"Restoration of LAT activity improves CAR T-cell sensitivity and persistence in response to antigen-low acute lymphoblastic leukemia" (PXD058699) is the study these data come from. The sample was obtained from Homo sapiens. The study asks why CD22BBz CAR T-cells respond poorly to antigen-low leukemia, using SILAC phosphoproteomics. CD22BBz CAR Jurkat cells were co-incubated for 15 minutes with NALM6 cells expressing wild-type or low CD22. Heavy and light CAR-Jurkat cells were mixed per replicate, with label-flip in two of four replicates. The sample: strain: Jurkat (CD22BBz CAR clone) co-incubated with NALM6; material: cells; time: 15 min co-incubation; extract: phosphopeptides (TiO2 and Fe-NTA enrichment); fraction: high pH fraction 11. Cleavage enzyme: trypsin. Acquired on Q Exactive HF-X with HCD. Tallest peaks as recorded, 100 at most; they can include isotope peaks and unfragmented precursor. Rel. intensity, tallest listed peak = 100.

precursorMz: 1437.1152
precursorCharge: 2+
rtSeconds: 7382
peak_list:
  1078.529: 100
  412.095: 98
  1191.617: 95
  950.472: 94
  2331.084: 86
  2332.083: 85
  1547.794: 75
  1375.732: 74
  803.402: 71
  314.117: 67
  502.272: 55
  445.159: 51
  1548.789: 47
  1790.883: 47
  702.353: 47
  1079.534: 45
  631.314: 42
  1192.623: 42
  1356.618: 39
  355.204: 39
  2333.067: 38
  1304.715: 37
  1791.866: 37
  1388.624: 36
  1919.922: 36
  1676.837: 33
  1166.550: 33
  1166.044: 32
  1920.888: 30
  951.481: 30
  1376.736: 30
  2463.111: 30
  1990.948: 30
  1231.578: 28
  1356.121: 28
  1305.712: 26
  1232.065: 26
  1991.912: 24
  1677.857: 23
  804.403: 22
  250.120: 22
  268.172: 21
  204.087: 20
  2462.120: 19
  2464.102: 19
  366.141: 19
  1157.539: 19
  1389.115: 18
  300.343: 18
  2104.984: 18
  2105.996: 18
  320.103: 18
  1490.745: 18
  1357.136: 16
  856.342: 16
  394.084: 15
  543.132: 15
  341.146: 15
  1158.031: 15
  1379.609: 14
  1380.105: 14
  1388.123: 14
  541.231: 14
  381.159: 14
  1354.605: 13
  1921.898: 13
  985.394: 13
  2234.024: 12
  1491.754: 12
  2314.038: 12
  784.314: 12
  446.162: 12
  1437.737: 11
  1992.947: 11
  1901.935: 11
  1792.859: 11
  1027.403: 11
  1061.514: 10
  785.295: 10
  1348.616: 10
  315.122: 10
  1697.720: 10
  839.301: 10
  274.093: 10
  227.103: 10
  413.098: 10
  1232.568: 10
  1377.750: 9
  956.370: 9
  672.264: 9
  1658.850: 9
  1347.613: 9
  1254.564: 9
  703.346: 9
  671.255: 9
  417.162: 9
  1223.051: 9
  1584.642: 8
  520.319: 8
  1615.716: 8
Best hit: S[+79.9663]PM[+15.9949]MPENAENEGDALLQFTAEFSSR[+6.0201] (confident)
PTMs: phosphorylation on S1, oxidation on M3 and a heavy SILAC label on R25; Molecular formula: C111[13C]6H180N31O47PS2; Intensity explained: 79%; Bond coverage: 21 of 24; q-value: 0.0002; Source protein: FAS-associated factor 1 (FAF1, Q9UNN5); Position in protein: 320-344; Taxon: Homo sapiens; Neutral mass: 2872.216 Da; Order not shown by the fragments: S1-M3, S24-R25
What each peak is:
268.172 → y2
355.204 → y3
502.272 → y4
631.314 → y5
702.353 → y6
803.402 → y7
950.472 → y8
1078.529 → y9
1191.617 → y10
1304.715 → y11
1375.732 → y12
1490.745 → y13
1547.794 → y14
1676.837 → y15
1790.883 → y16
1919.922 → y17
1990.948 → y18
2104.984 → y19
2234.024 → y20
2331.084 → y21
1166.044 → y21++
2462.120 → y22
1231.578 → y22++
412.095 → b3
543.132 → b4
1061.514 → y9-NH3
1901.935 → y17-H2O
2314.038 → y21-NH3
1157.539 → y21-NH3++
1223.051 → y22-NH3++
314.117 → b3-H3PO4
394.084 → b3-H2O
445.159 → b4-H3PO4
671.255 → b6-H3PO4
785.295 → b7-H3PO4
856.342 → b8-H3PO4
985.394 → b9-H3PO4
1584.642 → b15-H3PO4
1697.720 → b16-H3PO4
1388.123 → precursor-H3PO4++
227.103 → internal PE
341.146 → internal PEN
315.122 → b3-H3PO4 13C
413.098 → b3 13C
446.162 → b4-H3PO4 13C
804.403 → y7 13C
951.481 → y8 13C
1079.534 → y9 13C
1158.031 → y21-NH3++ 13C
1166.550 → y21++ 13C
1192.623 → y10 13C
1305.712 → y11 13C
1376.736 → y12 13C
1377.750 → y12 13C2
1388.624 → precursor-H3PO4++ 13C
1389.115 → precursor-H3PO4++ 13C2
1491.754 → y13 13C
1548.789 → y14 13C
2105.996 → y19 13C
2332.083 → y21 13C
2333.067 → y21 13C2
2463.111 → y22 13C
2464.102 → y22 13C2